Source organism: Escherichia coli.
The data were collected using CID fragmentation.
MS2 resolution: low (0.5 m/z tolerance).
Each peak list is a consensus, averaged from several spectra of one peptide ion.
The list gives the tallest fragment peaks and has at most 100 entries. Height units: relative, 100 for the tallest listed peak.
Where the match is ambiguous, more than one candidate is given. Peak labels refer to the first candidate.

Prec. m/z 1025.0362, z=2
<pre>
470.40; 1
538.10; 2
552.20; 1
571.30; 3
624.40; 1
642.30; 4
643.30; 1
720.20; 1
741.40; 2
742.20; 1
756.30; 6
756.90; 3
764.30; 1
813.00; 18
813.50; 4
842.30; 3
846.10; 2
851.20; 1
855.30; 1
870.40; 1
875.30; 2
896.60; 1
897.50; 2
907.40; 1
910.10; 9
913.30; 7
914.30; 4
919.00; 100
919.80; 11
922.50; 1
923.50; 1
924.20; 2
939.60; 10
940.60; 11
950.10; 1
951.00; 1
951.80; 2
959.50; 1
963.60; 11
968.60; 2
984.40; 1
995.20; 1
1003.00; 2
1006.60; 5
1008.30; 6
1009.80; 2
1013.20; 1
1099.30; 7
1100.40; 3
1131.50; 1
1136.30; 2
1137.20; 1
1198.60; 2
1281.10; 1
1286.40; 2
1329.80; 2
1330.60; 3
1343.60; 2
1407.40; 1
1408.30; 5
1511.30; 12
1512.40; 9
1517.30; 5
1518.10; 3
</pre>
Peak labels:
ion	m/z
y4+	571.30
y5+	642.30
y7+	842.30
y8+	913.30
y10+	1099.30
y14+	1511.30
y14++	756.30
y15++	813.00
y17++	919.00
y17-H2O++	910.10
y5+ isotope	643.30
y8+ isotope	914.30
y10+ isotope	1100.40
y14+ isotope	1512.40
First choice: LVPDLPESVADATVATWHK
Reliability: almost certain, 99%
PTMs: none; Bonds covered: 8 of 18; Taxon: Escherichia coli